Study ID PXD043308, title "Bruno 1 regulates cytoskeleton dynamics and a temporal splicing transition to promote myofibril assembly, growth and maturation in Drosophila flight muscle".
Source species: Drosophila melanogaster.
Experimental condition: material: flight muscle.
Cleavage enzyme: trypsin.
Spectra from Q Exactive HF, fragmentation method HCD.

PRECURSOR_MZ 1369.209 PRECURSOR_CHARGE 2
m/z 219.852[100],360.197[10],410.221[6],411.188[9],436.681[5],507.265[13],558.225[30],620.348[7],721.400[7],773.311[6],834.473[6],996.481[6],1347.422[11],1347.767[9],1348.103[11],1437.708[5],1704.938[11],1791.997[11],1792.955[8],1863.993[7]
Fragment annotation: y3 +ANR 360.197 | y4 +F 507.265 | y5 +L 620.348 | y6 +T 721.400 | y7 +L 834.473 | y15 1704.938 | b4-H2O 411.188 | b5-H2O 558.225
Leading candidate: ELDAM(ox)LGEASGPINFTQLLTLFANR
Certainty: probable
Modifications: oxidation on M5; Formula: C121H193N31O39S; Theoretical neutral mass: 2736.3793 Da; Explained intensity: 33%; Backbone bonds with an ion: 6 of 24; Residues whose order the peaks leave open: E1-S10, G11-L18, A23-R25